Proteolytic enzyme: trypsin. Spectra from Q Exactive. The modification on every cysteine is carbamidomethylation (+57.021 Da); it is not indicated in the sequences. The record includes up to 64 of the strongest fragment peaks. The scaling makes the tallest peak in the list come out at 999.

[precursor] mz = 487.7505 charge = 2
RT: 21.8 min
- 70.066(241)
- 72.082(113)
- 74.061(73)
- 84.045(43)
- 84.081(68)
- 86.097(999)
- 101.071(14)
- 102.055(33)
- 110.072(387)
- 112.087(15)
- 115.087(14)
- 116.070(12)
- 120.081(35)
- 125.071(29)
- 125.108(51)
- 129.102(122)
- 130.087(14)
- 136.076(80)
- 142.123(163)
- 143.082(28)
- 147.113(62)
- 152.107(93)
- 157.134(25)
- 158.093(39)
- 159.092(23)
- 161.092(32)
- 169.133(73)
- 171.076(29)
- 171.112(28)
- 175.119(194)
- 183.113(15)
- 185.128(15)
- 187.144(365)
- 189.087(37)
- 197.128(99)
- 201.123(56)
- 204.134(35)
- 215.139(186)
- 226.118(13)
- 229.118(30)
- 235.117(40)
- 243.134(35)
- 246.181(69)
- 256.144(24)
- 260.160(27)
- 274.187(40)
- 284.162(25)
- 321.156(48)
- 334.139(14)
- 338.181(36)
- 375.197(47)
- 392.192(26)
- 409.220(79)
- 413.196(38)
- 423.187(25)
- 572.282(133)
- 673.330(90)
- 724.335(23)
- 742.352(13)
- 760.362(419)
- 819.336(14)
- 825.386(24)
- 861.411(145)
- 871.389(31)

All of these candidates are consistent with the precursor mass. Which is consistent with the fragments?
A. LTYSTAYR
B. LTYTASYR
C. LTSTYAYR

Best fit: C
Matched b and y ions: 6 for A, 5 for B and 8 for C.

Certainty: secure, 99%
Assigned peaks: y1 (175.119); y2 (338.181); y3 (409.220); y4 (572.282); y5 (673.330); y6 (760.362); y7 (861.411); b2 (215.139); y1-NH3 (158.093); y2-NH3 (321.156); y3-NH3 (392.192); y6-H2O (742.352); b2-H2O (197.128); b3-H2O (284.162); a2 (187.144); int(TS-CO) (161.092); int(TS-H2O) (171.076); int(TS) (189.087); int(STYA) (423.187); imm. T (74.061); imm. L/I (86.097); imm. R-NH3 (112.087); imm. Y (136.076)